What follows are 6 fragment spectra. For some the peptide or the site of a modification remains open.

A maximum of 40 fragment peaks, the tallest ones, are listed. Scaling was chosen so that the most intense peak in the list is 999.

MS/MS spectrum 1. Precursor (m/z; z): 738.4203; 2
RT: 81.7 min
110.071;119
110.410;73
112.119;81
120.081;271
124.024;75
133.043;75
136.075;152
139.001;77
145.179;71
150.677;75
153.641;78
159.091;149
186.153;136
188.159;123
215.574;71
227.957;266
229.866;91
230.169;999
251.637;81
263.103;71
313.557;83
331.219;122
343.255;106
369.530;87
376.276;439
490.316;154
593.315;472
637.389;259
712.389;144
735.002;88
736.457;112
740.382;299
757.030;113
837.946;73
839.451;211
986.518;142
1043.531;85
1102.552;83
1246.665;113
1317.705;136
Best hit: [TMT6plex]-TFDFVFNK[TMT6plex]
Reliability: firm
Theoretical neutral mass: 1474.8226 Da | Precursor error: +2.3 ppm | Protein: Aminopeptidase (CG5839, Q8MRN5)
Fragment assignments: 230.169 -> tag ion | 593.315 -> b3 | 376.276 -> y1 | 740.382 -> b4 | 120.081 -> F immonium | 637.389 -> y3 | 839.451 -> b5 | 490.316 -> y2 | 712.389 -> a4 | 986.518 -> b6 | 331.219 -> b1 | 736.457 -> y4

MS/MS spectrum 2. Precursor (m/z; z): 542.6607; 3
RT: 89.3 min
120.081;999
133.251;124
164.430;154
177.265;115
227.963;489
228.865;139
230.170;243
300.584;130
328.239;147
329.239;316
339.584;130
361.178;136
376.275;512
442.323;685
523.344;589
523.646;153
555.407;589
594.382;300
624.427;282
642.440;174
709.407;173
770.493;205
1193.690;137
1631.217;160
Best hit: [TMT6plex]-VLLSQFDAFK[TMT6plex]
Reliability: firm
Theoretical neutral mass: 1624.9594 Da | Precursor error: +0.5 ppm
Fragment assignments: 120.081 -> F immonium | 442.323 -> b2 | 555.407 -> b3 | 523.344 -> y2 | 376.275 -> y1 | 329.239 -> b1 | 594.382 -> y3 | 624.427 -> b4-H2O | 230.170 -> tag ion | 770.493 -> b5 | 642.440 -> b4 | 709.407 -> y4

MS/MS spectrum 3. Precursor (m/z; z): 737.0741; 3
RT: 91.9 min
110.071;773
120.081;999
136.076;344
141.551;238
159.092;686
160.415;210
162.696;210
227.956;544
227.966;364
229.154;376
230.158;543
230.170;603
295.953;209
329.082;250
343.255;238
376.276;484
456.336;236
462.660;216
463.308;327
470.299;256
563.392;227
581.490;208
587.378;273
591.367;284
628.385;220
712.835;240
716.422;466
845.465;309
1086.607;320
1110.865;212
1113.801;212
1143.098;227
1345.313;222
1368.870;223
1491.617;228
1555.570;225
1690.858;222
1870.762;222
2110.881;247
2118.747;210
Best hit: [TMT6plex]-LLMEEQLFAWQQSK[TMT6plex]
Reliability: firm
Theoretical neutral mass: 2208.2019 Da | Precursor error: -0.6 ppm | Protein: Nuclear pore complex protein Nup98-Nup96 (Nup98-96, Q9VCH5)
Fragment assignments: 120.081 -> F immonium | 159.092 -> W immonium | 230.170 -> tag ion | 376.276 -> y1 | 716.422 -> b4 | 463.308 -> y2 | 1086.607 -> b7 | 845.465 -> b5 | 591.367 -> y3 | 587.378 -> b3 | 343.255 -> b1 | 456.336 -> b2

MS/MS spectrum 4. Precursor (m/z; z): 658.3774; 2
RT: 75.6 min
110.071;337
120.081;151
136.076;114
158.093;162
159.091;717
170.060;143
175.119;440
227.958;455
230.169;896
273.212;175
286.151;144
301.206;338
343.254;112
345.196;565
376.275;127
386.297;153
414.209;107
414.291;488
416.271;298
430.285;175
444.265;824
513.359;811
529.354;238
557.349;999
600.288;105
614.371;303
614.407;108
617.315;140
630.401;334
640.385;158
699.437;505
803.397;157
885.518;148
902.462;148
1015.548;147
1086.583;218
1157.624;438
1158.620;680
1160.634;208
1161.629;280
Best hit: [TMT6plex]-ALVWWQQR
Reliability: firm
Theoretical neutral mass: 1314.7400 Da | Precursor error: +0.2 ppm | Protein: Ectopic P granules protein 5 homolog (Epg5, Q9VE34)
Fragment assignments: 230.169 -> tag ion | 513.359 -> b3 | 159.091 -> W immonium | 699.437 -> b4 | 414.291 -> b2 | 175.119 -> y1 | 301.206 -> b1 | 273.212 -> a1 | 158.093 -> y1-NH3 | 803.397 -> y5 | 386.297 -> a2 | 885.518 -> b5 | 902.462 -> y6 | 1015.548 -> y7 | 286.151 -> y2-NH3 | 617.315 -> y4 | 414.209 -> y3-NH3 | 600.288 -> y4-NH3

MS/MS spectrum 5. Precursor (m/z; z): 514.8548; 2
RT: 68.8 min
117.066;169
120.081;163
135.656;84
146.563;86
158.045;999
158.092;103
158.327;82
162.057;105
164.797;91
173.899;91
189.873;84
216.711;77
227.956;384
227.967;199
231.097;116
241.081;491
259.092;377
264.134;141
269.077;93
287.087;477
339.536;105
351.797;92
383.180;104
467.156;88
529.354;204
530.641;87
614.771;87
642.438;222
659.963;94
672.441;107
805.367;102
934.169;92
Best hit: [TMT6plex]-SVLILVR
Reliability: fair
Fragment assignments: 642.438 -> b4 | 529.354 -> b3 | 158.092 -> y1-NH3

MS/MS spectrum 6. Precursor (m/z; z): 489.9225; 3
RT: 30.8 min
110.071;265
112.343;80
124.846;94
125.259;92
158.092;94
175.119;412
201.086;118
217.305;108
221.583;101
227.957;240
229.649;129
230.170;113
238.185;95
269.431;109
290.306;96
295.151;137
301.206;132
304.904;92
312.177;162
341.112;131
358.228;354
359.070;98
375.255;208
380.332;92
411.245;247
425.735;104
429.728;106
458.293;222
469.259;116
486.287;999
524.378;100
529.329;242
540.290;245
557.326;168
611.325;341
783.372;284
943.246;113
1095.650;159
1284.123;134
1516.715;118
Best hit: [TMT6plex]-AGQAQGDAEVHR
Reliability: firm
Theoretical neutral mass: 1466.7429 Da | Precursor error: +1.9 ppm
Fragment assignments: 486.287 -> b3 | 175.119 -> y1 | 358.228 -> b2 | 611.325 -> y5 | 783.372 -> y7 | 110.071 -> H immonium | 411.245 -> y3 | 540.290 -> y4 | 529.329 -> a4 | 458.293 -> a3 | 557.326 -> b4 | 312.177 -> y2 | 295.151 -> y2-NH3 | 301.206 -> b1 | 201.086 -> int AE | 469.259 -> b3-NH3 | 230.170 -> tag ion | 158.092 -> y1-NH3

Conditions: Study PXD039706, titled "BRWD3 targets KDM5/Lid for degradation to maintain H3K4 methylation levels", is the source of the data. The sample originates from Drosophila melanogaster. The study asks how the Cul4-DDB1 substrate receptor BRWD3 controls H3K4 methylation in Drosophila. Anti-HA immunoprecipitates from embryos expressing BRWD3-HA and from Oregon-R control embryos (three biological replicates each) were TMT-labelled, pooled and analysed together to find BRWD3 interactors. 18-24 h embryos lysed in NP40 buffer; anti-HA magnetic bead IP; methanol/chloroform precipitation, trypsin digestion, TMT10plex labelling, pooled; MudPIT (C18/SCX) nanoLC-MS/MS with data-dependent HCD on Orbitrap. Recorded for this sample: material: embryos; time: 18-24 h after egg laying; extract: anti-HA immunoprecipitation; mixed conditions: BRWD3-HA IP and Oregon-R control IP, 3 replicates each. Proteins were cut into peptides with trypsin. Peptides were fragmented with HCD and the spectra were recorded on Orbitrap Fusion.